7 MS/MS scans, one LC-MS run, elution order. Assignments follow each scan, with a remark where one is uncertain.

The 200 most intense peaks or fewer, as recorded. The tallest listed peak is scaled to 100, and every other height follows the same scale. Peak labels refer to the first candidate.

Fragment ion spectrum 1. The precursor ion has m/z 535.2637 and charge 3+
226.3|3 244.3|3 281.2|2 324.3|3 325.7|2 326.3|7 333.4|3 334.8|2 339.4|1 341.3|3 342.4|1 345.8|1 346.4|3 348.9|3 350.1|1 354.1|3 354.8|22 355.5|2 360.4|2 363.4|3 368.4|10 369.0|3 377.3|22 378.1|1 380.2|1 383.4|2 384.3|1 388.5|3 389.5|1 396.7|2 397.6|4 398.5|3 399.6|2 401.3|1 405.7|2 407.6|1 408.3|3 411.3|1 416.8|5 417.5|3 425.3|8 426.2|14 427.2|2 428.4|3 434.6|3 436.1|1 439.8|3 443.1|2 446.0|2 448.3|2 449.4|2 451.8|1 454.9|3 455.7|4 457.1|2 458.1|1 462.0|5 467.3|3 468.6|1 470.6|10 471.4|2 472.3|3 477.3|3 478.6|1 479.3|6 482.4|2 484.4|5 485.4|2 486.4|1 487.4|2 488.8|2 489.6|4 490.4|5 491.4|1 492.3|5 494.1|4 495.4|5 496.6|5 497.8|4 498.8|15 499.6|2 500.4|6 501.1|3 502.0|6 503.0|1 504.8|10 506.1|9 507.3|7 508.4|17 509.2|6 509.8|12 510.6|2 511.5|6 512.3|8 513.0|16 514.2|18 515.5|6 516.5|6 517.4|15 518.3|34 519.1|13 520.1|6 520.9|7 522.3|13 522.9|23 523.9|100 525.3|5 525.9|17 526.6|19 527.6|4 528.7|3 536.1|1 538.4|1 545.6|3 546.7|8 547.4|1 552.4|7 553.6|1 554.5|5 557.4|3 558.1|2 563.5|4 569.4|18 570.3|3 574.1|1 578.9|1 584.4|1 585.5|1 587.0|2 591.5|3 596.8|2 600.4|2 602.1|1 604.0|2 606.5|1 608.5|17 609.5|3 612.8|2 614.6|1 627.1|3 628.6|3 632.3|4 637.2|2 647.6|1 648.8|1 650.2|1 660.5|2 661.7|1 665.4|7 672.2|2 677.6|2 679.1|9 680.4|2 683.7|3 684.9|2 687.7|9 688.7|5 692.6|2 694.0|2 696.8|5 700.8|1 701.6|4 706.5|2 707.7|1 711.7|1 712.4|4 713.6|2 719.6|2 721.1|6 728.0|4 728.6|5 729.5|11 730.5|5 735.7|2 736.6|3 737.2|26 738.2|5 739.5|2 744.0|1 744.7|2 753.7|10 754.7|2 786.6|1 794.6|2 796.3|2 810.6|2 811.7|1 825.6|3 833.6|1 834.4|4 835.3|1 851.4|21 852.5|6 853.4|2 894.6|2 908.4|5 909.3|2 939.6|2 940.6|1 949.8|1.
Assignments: nothing assigned
Candidates, best first: unassigned

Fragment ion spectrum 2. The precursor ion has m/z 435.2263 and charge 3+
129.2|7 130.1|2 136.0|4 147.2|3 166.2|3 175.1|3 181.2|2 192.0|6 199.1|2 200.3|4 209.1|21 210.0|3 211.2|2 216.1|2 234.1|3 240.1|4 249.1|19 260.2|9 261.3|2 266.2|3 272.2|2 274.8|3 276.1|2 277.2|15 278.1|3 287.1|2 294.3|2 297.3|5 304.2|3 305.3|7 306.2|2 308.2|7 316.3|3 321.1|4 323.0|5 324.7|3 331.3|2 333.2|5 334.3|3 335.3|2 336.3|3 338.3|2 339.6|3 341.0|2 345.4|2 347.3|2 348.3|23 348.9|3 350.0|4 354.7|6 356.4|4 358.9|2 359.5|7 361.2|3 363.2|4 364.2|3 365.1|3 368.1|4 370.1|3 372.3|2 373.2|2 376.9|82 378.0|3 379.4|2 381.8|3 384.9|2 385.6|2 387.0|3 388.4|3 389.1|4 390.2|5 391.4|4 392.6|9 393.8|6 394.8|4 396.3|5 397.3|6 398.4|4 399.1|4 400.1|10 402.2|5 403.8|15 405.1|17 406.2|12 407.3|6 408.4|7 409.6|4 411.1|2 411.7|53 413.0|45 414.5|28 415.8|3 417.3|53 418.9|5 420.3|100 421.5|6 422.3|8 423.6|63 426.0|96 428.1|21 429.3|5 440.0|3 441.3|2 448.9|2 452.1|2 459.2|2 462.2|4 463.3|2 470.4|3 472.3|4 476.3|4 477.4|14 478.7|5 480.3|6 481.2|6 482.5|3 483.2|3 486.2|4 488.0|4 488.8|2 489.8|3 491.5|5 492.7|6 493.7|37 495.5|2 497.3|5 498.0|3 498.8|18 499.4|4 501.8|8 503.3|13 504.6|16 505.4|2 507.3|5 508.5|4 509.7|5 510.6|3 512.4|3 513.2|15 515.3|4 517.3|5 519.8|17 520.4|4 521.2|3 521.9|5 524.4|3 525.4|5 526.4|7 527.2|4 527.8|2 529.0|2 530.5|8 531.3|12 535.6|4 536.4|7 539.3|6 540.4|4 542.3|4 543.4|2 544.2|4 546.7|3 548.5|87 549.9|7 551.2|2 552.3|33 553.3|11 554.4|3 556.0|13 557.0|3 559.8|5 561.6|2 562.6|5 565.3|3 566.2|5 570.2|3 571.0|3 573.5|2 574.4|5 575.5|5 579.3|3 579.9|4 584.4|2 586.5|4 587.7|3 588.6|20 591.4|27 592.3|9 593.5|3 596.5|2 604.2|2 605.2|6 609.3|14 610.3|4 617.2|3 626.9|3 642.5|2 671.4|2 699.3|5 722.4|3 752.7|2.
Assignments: 420.3: y4 | 376.9: y6²⁺ +FK(cam) | 498.8: y8²⁺ +DE | 548.5: y9²⁺ +V | 411.7: y10³⁺ +H | 209.1: b2 +AH | 552.3: b5 +VDE | 477.4: b8-H2O²⁺ | 421.5: y4+i | 553.3: b5+i
Candidates, best first:
#1 AHVDEFK(cam)SVSK (prob. 30%)
#2 AHVD(cam)EFKSVSK (prob. 25%)
#3 AHVDE(cam)FKSVSK (prob. 15%)
Too few site-determining ions to place the modification firmly.

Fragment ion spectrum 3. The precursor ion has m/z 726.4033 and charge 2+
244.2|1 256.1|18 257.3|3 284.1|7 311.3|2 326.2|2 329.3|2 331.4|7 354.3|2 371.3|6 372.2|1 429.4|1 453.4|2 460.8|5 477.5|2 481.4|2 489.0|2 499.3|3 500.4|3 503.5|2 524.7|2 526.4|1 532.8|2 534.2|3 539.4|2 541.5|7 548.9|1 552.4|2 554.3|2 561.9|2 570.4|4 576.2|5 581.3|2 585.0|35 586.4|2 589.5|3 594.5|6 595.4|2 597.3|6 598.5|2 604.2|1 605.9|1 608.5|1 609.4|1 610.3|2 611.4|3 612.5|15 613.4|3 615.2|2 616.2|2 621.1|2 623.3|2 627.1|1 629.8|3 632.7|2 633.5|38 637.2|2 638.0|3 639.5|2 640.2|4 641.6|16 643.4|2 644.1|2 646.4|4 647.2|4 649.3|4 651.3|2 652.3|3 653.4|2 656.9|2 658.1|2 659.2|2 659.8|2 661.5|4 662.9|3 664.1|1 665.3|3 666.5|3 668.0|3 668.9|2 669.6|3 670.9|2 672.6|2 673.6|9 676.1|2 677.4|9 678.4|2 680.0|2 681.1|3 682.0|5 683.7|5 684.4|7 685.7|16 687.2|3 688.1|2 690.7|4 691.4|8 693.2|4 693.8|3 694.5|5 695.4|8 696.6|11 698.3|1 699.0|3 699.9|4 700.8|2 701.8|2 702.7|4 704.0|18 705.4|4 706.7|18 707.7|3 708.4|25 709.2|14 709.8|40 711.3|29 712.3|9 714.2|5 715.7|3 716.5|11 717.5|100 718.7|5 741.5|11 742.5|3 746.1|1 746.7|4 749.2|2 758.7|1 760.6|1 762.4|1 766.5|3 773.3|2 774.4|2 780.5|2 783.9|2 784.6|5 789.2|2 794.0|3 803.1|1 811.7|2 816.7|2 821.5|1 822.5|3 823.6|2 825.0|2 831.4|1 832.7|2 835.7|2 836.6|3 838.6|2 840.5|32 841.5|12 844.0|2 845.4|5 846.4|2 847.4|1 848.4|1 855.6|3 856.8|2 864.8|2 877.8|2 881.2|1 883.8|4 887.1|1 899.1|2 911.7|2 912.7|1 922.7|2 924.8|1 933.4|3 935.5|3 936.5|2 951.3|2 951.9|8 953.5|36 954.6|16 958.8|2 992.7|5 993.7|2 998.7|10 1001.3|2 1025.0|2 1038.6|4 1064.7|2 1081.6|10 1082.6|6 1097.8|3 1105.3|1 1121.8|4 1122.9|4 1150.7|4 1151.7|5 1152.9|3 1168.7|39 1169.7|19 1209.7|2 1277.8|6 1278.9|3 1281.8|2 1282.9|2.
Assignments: 331.4: y3 +GVR | 597.3: y5 +HE | 711.3: y6 +N | 840.5: y7 +E | 953.5: y8 +I | 1081.6: y9 +K | 1168.7: y10 +S | 585.0: y10²⁺ | 1281.8: y11 +I | 641.6: y11²⁺ | 284.1: b2 +(cam)-II | 371.3: b3 +S | 499.3: b4 +K | 612.5: b5 +I | 741.5: b6 +E | 855.6: b7 +N | 992.7: b8 +H | 1277.8: b11 +EGV | 822.5: y7-H2O | 935.5: y8-H2O | 594.5: b5-H2O | 838.6: b7-NH3 | 256.1: a2 or y2-H2O | 717.5: precursor-H2O²⁺ | 372.2: b3+i | 598.5: y5+i | 613.4: b5+i | 712.3: y6+i | 742.5: b6+i | 823.6: y7-H2O+i | 841.5: y7+i | 954.6: y8+i | 993.7: b8+i | 1082.6: y9+i | 1169.7: y10+i | 1278.9: b11+i | 1282.9: y11+i
Candidates, best first:
#1 (cam)-IISKIENHEGVR (prob. 80%)

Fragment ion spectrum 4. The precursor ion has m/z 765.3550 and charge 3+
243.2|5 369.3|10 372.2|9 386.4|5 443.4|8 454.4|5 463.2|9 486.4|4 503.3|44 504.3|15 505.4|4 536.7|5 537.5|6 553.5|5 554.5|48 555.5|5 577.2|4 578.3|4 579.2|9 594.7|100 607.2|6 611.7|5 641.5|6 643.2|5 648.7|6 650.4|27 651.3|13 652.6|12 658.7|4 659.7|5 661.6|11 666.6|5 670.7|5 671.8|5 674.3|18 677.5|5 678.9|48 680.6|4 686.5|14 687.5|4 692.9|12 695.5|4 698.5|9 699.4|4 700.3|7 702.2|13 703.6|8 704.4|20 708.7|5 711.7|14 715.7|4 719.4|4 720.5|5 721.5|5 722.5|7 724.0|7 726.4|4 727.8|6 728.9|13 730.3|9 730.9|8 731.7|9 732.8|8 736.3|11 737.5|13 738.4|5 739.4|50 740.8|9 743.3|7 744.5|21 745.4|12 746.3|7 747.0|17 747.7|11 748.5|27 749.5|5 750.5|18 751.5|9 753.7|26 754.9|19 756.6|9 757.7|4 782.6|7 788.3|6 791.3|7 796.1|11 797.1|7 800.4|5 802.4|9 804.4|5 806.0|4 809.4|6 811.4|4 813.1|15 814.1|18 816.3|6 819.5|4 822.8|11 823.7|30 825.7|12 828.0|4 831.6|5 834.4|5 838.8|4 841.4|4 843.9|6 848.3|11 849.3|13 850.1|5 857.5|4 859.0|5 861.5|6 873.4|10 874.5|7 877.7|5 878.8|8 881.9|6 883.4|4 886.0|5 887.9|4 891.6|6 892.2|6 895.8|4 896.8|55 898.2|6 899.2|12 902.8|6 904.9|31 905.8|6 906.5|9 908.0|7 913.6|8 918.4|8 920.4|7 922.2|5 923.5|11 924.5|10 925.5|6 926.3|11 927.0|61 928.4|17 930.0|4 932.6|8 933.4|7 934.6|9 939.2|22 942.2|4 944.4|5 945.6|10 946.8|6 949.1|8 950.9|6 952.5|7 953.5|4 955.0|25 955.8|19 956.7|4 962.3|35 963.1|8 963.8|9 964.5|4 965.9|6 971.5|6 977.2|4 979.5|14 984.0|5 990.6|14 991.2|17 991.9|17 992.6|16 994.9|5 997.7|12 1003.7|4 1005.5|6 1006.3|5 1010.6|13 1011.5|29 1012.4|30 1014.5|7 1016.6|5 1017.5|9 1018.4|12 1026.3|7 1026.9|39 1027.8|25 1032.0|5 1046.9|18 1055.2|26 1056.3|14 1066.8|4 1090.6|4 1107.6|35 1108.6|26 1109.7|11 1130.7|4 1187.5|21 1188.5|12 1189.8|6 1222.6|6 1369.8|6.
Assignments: 503.3: y4 | 650.4: y5 +F | 923.5: y7 +C(cam)L | 1010.6: y8 +S | 1107.6: y9 +P | 554.5: y9²⁺ | 1222.6: y10 +D | 1369.8: y11 +F | 962.3: y16²⁺ | 1026.9: y17²⁺ +E | 243.2: b2 +(cam)-GK | 372.2: b3 +E | 443.4: b4 +A | 788.3: b7 +PFT | 463.2: b8²⁺ +H | 1187.5: b10 +FD | 594.7: b10²⁺ | 686.5: b12²⁺ +PS | 822.8: b14²⁺ +C(cam)L | 896.8: b15²⁺ +F | 504.3: y4+i | 651.3: y5+i | 1108.6: y9+i | 1188.5: b10+i
Candidates, best first:
#1 (cam)-GKEAPFTHFDPSC(cam)LFPAC(cam)R (prob. 35%)
#2 GK(cam)EAPFTHFDPSC(cam)LFPAC(cam)R (prob. 20%)
#3 GKE(cam)APFTHFDPSC(cam)LFPAC(cam)R (prob. 5%)
Too few site-determining ions to place the modification firmly.

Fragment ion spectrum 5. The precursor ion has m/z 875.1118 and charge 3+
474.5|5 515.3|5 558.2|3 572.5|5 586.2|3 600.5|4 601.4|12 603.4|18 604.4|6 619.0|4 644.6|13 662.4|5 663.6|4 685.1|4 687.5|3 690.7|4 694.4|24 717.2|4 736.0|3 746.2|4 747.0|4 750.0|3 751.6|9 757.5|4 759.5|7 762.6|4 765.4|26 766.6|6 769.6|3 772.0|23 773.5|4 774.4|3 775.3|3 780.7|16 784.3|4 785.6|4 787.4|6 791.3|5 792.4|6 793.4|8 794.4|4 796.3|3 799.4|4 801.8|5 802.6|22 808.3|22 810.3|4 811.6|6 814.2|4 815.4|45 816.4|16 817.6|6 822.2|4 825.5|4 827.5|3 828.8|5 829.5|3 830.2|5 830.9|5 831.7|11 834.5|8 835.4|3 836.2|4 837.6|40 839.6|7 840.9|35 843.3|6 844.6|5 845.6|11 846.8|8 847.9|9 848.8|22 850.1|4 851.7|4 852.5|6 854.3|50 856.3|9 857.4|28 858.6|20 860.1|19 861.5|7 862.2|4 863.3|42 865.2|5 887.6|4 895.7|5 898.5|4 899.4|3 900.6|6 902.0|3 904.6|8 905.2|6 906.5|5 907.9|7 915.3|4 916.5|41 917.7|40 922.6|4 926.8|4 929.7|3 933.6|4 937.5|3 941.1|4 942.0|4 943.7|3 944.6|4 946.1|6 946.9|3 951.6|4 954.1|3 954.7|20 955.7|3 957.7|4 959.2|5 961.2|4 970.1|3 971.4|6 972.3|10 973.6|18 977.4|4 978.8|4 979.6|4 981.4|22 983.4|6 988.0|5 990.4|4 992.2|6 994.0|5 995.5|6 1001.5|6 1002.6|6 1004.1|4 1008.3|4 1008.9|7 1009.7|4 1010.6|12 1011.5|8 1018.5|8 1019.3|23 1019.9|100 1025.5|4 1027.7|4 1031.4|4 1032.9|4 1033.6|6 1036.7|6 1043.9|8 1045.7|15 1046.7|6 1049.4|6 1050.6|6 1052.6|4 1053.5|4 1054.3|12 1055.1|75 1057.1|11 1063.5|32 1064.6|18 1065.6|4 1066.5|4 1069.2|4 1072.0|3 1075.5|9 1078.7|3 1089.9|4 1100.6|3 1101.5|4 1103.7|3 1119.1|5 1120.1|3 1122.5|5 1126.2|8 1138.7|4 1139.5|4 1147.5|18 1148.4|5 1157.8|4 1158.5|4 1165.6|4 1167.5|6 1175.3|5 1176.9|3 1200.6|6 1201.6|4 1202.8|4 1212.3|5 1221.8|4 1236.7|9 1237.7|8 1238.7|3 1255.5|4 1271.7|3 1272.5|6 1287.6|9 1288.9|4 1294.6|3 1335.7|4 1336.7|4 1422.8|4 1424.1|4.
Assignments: 603.4: y5 | 815.4: y7 +PD | 916.5: y8 +T | 1063.5: y9 +F | 1200.6: y10 +H | 1287.6: y11 +S | 644.6: y11²⁺ | 694.4: y12²⁺ +V | 751.6: y13²⁺ +D | 981.4: y17²⁺ | 1147.5: y20²⁺ +GKF | 765.4: y20³⁺ | 515.3: b5 | 662.4: b6 +F | 861.5: b8 +QA | 1236.7: b11 +FLD | 1335.7: b12 +V | 1422.8: b13 +S | 780.7: b14²⁺ +H | 854.3: b15²⁺ +F | 1010.6: b18²⁺ +TPD | 808.3: y21³⁺ or y14²⁺ | 1045.7: y18-H2O²⁺ or y9-H2O | 604.4: y5+i | 816.4: y7+i | 1064.6: y9+i | 1201.6: y10+i | 1237.7: b11+i | 1336.7: b12+i
Candidates, best first:
#1 LSEGKFQAFLDVSHFTPDEVTVR as its M+1 isotope (prob. 25%)
#2 LSEGKFQ(deam)AFLDVSHFTPDEVTVR (prob. 5%)
The extra dalton could be deamidation or an isotope peak.

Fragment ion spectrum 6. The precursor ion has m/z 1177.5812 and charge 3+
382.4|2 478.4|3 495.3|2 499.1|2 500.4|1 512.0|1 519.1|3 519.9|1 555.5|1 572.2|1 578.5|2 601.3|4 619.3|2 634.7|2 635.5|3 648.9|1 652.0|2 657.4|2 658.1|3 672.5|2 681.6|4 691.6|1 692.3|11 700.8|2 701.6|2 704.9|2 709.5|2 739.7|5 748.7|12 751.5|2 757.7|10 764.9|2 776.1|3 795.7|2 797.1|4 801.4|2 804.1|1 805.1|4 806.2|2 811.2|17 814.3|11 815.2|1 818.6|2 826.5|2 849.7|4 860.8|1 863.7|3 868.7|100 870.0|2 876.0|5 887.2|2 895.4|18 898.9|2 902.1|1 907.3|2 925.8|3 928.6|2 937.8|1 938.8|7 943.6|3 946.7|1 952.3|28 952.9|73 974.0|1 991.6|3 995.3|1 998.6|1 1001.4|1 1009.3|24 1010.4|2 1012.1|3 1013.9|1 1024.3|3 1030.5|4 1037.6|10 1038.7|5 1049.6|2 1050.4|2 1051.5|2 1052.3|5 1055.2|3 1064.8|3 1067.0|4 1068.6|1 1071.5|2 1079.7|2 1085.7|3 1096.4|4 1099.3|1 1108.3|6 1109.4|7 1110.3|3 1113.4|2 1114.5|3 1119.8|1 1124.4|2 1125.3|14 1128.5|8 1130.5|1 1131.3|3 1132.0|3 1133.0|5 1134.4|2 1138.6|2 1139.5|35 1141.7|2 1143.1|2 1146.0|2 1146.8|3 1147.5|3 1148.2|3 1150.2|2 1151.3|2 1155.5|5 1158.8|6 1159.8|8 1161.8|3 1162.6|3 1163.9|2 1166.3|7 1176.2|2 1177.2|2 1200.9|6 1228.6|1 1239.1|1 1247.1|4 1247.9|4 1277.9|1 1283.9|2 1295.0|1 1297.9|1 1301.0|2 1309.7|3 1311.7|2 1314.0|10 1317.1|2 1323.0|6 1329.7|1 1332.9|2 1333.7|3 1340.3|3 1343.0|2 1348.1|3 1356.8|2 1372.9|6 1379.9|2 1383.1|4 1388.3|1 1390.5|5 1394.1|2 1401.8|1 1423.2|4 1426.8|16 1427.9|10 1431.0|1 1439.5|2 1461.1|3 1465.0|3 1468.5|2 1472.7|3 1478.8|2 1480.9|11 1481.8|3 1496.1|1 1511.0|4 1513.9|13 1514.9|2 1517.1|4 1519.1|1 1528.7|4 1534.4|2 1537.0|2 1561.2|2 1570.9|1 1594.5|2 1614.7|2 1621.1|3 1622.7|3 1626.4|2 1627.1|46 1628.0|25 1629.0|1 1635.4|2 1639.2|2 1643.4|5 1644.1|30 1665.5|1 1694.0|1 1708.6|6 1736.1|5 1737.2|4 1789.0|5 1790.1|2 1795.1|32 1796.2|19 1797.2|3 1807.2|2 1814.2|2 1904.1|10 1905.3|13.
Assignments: 1426.8: y12 | 1736.1: y15 +PPD | 868.7: y15²⁺ | 1904.1: y17 +PA | 952.9: y17²⁺ | 1009.3: y18²⁺ +L | 1109.4: y20²⁺ +SL | 1037.6: b9 | 1314.0: b11 +YI | 1513.9: b13 +SL | 757.7: b13²⁺ | 1627.1: b14 +L | 814.3: b14²⁺ | 1795.1: b16 +PA | 1311.7: y11-H2O | 748.7: b13-H2O²⁺ | 1038.7: b9+i | 1427.9: y12+i | 1514.9: b13+i | 1628.0: b14+i | 1737.2: y15+i | 1796.2: b16+i
Candidates, best first:
#1 HLDTEVNEVYISLLPAPPDPEEEEEIARVEP as its M+1 isotope (prob. 35%)

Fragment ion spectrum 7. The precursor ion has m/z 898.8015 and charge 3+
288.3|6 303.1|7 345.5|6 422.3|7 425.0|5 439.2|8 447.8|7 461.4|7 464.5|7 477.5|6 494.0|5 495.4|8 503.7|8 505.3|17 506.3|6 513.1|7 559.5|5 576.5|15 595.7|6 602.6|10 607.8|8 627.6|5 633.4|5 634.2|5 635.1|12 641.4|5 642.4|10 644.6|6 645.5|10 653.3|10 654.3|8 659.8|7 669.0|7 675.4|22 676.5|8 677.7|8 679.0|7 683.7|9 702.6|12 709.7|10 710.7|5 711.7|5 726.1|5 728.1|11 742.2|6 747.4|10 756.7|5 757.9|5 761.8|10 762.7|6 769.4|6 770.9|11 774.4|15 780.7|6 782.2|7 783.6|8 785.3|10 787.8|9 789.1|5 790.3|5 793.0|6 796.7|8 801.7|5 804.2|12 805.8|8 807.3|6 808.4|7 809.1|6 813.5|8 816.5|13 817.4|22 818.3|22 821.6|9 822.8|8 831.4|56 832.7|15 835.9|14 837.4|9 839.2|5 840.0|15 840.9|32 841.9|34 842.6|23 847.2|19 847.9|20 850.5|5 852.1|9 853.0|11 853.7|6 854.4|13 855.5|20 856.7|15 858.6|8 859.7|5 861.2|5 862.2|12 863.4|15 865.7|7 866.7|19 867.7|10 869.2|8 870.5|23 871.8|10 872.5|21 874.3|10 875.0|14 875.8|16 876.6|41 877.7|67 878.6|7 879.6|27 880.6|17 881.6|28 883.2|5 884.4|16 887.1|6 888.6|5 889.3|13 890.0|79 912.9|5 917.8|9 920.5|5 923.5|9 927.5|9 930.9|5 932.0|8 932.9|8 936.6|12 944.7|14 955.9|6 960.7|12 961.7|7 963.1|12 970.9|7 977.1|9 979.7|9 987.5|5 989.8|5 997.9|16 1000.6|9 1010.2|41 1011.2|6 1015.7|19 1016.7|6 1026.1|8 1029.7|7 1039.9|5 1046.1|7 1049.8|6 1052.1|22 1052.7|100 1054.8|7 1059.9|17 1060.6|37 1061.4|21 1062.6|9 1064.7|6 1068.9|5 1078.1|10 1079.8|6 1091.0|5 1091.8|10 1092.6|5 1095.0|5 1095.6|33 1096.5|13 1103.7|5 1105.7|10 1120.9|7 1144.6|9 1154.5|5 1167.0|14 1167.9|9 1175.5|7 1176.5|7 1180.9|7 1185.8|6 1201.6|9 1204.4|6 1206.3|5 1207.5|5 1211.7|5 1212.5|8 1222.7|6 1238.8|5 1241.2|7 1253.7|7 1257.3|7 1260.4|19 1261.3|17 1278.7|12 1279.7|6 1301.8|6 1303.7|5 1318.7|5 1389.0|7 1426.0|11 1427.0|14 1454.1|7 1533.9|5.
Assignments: 288.3: y2 +LR | 505.3: y4 +C(cam)G | 576.5: y5 +A | 675.4: y6 +V | 774.4: y7 +V | 831.4: y8 +G | 944.7: y9 +L | 1015.7: y10 +A | 635.1: y13²⁺ +PGV | 1167.0: y23²⁺ | 1278.7: b12 | 875.8: b17²⁺ | 960.7: b19²⁺ +LG | 1010.2: b20²⁺ +V | 1059.9: b21²⁺ +V | 1260.4: b25²⁺ | 927.5: y9-NH3 | 840.0: b16²⁺ or y16²⁺ | 506.3: y4+i | 676.5: y6+i | 1016.7: y10+i | 1279.7: b12+i
Candidates, best first:
#1 TLFPGQGNNSYVFPGVALGVVAC(cam)GLR as its M+1 isotope (prob. 75%)
#2 TLFPGQGN(deam)NSYVFPGVALGVVAC(cam)GLR (prob. 5%)
#3 TLFPGQ(deam)GNNSYVFPGVALGVVAC(cam)GLR (prob. 5%)

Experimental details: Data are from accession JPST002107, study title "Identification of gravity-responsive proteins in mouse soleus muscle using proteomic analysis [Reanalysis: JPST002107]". Derived from Mus musculus. Digestion: trypsin. Fragmentation was carried out by CID, with LTQ Orbitrap Elite as the instrument. Expect fragment mass errors of up to 0.5 m/z.